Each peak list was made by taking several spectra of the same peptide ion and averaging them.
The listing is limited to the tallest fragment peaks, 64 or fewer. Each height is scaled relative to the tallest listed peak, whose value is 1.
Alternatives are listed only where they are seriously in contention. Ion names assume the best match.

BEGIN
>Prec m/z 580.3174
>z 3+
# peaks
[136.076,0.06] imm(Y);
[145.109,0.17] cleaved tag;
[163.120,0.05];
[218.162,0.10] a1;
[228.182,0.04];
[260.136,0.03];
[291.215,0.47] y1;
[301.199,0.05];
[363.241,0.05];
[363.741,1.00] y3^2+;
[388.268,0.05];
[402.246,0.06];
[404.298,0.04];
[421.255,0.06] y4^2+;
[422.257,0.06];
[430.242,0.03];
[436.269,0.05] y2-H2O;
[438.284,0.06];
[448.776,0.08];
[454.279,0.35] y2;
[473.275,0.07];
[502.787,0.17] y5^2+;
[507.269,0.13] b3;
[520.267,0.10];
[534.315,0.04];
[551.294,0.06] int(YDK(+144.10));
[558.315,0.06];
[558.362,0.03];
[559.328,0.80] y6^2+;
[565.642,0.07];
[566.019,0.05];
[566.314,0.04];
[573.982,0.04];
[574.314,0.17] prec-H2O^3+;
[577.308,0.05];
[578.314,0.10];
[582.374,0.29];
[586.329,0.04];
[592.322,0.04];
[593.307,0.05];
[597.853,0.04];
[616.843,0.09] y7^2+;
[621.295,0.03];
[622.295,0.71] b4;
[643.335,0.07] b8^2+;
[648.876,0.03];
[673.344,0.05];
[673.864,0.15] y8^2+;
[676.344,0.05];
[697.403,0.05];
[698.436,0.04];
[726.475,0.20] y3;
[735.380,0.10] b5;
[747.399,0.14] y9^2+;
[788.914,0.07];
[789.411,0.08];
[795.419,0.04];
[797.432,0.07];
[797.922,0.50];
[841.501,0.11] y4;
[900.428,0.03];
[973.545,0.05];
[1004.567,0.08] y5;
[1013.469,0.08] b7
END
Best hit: (+144.10)-TFNDLYDK(+144.10)YK(+144.10) (prob. 99%)
Mods: an iTRAQ 4-plex tag on the N-terminus, an iTRAQ 4-plex tag on K8 and an iTRAQ 4-plex tag on K10 | Elemental formula: C73[13C]9H123N16[15N]3O22 | Calculated monoisotopic mass: 1737.9303 Da | Explained intensity: 65%

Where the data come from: This sample is of Plasmodium falciparum origin. The spectra were recorded with HCD fragmentation.